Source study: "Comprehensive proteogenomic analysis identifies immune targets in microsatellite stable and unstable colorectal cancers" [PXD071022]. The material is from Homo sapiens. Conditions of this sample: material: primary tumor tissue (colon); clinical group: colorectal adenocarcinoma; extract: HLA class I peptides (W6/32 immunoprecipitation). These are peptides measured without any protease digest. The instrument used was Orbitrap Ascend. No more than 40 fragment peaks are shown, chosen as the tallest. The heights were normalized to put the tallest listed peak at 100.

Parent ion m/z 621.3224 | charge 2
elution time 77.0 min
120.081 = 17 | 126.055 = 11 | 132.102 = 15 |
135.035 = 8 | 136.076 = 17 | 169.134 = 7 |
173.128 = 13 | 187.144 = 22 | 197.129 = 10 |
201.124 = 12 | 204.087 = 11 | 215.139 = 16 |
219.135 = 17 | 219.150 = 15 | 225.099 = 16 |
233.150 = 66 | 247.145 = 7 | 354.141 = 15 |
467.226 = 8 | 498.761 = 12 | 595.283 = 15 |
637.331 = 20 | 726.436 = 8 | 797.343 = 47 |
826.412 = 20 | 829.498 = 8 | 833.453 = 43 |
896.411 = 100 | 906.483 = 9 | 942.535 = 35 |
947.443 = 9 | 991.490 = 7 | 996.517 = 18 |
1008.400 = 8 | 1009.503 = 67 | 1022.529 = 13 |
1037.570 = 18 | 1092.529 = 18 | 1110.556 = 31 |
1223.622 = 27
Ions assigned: 132.102 y1, 233.150 y2, 225.099 b2, 354.141 b3, 467.226 b4, 595.283 b5, 797.343 b7, 896.411 b8, 1009.503 b9, 215.139 y2-H2O, 991.490 b9-H2O, 1092.529 b10-H2O
Likeliest peptide: SHEIQSDVLTI
Certainty: high
Alternative assignments: none
Chemical formula: C53H88N14O20; Monoisotopic mass: 1240.6299 Da; Mass error: +0.3 ppm; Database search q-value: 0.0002; Measured neutral mass: 1240.630 Da